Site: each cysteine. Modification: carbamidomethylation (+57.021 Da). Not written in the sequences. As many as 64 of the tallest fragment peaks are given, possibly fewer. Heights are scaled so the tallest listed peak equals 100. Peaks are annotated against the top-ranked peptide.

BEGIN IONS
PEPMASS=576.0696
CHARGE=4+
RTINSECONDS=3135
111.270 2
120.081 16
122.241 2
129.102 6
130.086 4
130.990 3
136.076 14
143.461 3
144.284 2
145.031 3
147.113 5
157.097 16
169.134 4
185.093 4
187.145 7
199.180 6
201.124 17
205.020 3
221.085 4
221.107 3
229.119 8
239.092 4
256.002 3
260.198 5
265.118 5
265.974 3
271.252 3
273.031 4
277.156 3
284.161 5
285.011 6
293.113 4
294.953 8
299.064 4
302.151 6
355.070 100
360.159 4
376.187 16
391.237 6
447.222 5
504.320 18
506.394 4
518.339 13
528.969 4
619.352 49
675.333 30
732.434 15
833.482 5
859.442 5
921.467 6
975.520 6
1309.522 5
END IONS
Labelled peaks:
y_1 +K 147.113
y_2 +L 260.198
y_3 +M 391.237
y_4 +I 504.320
y_5 +D 619.352
y_6 +L 732.434
y_7 +T 833.482
b_2 +SP 185.093
b_3 +V 284.161
b_4 +Y 447.222
y_1-H2O 129.102
y_1-NH3 130.086
a_2 157.097
int(DIM) 360.159
Y immonium 136.076
Likeliest peptide: SPVYLTVLKHGDGTTLDIMLK [0.99]
PTMs: none
Theoretical neutral mass: 2300.2450 Da
Protein match: Puromycin-sensitive aminopeptidase (NPEPPS, P55786)
Residues: 745-765
Taxon: Homo sapiens
Precursor neutral mass: 2300.249 Da
Order taken from the database: S1-P2, L5-T14

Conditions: Organism: Homo sapiens. Enzyme used for proteolysis: trypsin. Spectra were acquired by HCD fragmentation.